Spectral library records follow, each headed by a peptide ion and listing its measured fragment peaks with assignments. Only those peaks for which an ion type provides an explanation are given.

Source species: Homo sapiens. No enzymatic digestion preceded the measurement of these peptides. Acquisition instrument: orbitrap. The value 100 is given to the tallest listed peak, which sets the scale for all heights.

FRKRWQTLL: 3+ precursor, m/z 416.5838
(1003.559,15) (b(7))
(985.547,30) (b(7)-H2O)
(975.563,100) (a(7))
(902.510,17) (b(6))
(874.514,14) (a(6))
(774.450,8) (b(5))
(746.457,4) (a(5))
(588.372,5) (b(4))
(571.345,2) (b(4)-NH3)
(304.177,2) (b(2))
(287.150,5) (b(2)-NH3)
(159.091,5) (Imm-W)
(132.102,18) (y(1))
(120.081,10) (Imm-F)
(112.087,3) (Imm-R-NH3)
Assignment confidence: 0.99

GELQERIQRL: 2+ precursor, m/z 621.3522
(1241.695,100) (precursor)
(1055.632,13) (y(8))
(1038.604,6) (y(8)-NH3)
(954.500,4) (b(8))
(942.548,15) (y(7))
(925.522,16) (y(7)-NH3)
(826.440,2) (b(7))
(798.452,3) (a(7))
(797.462,11) (y(6)-NH3)
(713.358,6) (b(6))
(668.421,4) (y(5)-NH3)
(529.345,3) (y(4))
(463.265,1) (y(7)-NH3 2+)
(416.262,4) (y(3))
(343.227,2) (y(5) 2+)
(300.155,3) (b(3))
(288.203,2) (y(2))
(271.177,2) (y(2)-NH3)
(187.071,8) (b(2))
(159.076,7) (a(2))
(112.087,2) (Imm-R-NH3)
Assignment confidence: 0.99

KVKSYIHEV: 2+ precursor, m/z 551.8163
(875.462,30) (y(7))
(857.453,12) (y(7)-H2O)
(747.366,14) (y(6))
(729.360,5) (y(6)-H2O)
(719.443,7) (b(6))
(501.245,14) (internal SYIH)
(492.281,5) (internal KSYI)
(428.756,11) (b(7) 2+)
(420.243,5) (b(7)-NH3 2+)
(414.212,5) (internal YIH)
(384.188,47) (y(3))
(380.193,8) (internal IHE)
(229.119,23) (y(2)-H2O)
(228.171,13) (b(2))
(211.144,5) (b(2)-NH3)
(210.160,7) (b(2)-H2O)
(136.076,39) (Imm-Y)
(110.071,100) (Imm-H)
Assignment confidence: 0.99

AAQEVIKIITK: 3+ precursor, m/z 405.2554
(943.618,14) (y(8))
(814.576,14) (y(7))
(715.505,23) (y(6))
(602.422,32) (y(5))
(474.330,13) (y(4))
(361.244,26) (y(3))
(248.161,30) (y(2))
(147.113,31) (y(1))
(143.081,23) (b(2))
(130.086,24) (y(1)-NH3)
(129.102,100) (y(1)-H2O)
(115.087,72) (a(2))
Assignment confidence: 0.99

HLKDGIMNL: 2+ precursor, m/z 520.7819
(795.419,8) (b(7))
(767.423,33) (a(7))
(664.377,25) (b(6))
(646.367,7) (b(6)-H2O)
(636.383,100) (a(6))
(551.294,8) (b(5))
(494.272,6) (b(4))
(414.235,6) (internal LKDG)
(361.235,4) (b(3)-H2O)
(286.140,5) (internal DGI)
(251.151,35) (b(2))
(246.145,11) (y(2))
(229.119,15) (y(2)-NH3)
(223.156,26) (a(2))
(132.102,11) (y(1))
(110.071,58) (Imm-H)
Assignment confidence: 0.99